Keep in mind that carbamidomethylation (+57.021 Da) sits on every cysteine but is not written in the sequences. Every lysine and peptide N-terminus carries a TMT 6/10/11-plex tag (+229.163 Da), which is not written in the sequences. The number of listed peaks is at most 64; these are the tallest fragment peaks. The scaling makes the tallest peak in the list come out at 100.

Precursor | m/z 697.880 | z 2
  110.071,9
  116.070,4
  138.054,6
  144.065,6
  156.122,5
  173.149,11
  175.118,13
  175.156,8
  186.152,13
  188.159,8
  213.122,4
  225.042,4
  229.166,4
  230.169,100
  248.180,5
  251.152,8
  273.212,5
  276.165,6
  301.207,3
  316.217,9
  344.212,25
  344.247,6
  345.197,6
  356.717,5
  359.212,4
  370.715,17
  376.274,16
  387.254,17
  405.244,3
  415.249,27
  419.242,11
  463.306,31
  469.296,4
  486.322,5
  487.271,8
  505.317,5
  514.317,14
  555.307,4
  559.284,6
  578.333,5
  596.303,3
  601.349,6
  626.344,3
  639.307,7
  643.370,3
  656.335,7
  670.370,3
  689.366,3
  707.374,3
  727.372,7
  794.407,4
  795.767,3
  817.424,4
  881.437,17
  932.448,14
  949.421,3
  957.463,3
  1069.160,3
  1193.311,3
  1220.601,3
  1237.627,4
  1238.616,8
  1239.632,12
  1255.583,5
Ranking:
- NAVSSEDSK (99%)
PTMs: only the fixed ones
Formula: C52[13C]8H101N13[15N]2O22
Calculated monoisotopic mass: 1393.7455 Da
Protein's organism: Homo sapiens
Precursor neutral mass: 1393.745 Da
Order taken from the database: none
Matched peaks: 230.169 (intact tag), 316.217 (a1), 344.212 (b1), 376.274 (y1), 387.254 (a2), 415.249 (b2), 463.306 (y2), 486.322 (a3), 514.317 (b3), 578.333 (y3), 601.349 (b4), 670.370 (b5-H2O), 689.366 (prec-NH3²⁺), 707.374 (y4), 794.407 (y5), 817.424 (b6), 881.437 (y6), 932.448 (b7)

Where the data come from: Derived from Homo sapiens. Recorded for this sample: strain: HuCCT1; material: biliary tract cancer cells; extract: whole proteome. Proteins were subjected to digestion with trypsin. Spectra from Q Exactive.